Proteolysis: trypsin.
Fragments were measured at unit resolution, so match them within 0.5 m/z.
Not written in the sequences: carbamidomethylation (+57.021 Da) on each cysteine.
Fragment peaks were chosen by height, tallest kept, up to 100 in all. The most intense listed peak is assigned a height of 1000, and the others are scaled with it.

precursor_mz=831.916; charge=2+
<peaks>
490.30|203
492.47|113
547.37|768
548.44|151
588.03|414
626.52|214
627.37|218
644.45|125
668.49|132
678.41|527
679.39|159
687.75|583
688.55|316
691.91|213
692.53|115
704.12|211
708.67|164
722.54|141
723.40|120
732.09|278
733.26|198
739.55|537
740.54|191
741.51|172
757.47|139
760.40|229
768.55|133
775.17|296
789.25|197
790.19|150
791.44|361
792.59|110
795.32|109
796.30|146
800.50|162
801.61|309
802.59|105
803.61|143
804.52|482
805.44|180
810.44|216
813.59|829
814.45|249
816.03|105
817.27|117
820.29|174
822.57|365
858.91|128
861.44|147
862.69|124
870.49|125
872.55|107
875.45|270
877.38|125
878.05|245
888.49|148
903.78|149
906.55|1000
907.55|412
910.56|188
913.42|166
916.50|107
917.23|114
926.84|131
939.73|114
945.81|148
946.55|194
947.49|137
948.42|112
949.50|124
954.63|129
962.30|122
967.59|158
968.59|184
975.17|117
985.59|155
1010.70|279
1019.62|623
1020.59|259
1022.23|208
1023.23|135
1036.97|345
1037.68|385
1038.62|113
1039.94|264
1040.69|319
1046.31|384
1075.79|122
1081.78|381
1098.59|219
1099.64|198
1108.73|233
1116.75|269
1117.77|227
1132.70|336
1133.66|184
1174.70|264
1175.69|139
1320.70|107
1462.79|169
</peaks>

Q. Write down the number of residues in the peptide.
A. The peptide has 17 residues.

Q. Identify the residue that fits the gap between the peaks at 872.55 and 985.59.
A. The residue mass of leucine or isoleucine (L/I) is 113.08, which matches the gap of 113.04.

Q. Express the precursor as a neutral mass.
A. 1661.817 Da, where the mass equals 2 times (m/z − 1.00728).

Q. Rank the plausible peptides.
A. TVSNELIDLMGGGTGAK [99%]

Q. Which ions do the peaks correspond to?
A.
490.30: y6
547.37: y7
678.41: y8
791.44: y9
906.55: y10
1019.62: y11
1132.70: y12
1462.79: y15
732.09: y15++
644.45: b6
757.47: b7
872.55: b8
985.59: b9
888.49: y10-H2O
627.37: b6-NH3
739.55: b7-H2O
967.59: b9-H2O
968.59: b9-NH3
1098.59: b10-H2O
548.44: y7 M+1
679.39: y8 M+1
792.59: y9 M+1
907.55: y10 M+1
1020.59: y11 M+1
1133.66: y12 M+1

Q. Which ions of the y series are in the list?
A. y6, y7, y8, y9, y10, y11, y12 and y15.

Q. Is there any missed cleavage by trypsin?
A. There are none.

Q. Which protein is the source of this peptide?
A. signal-recognition-particle GTPase (CHLRE_11g479750v5, A0A2K3D8M7), residues 142 to 158.

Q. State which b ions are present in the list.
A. b6, b7, b8 and b9.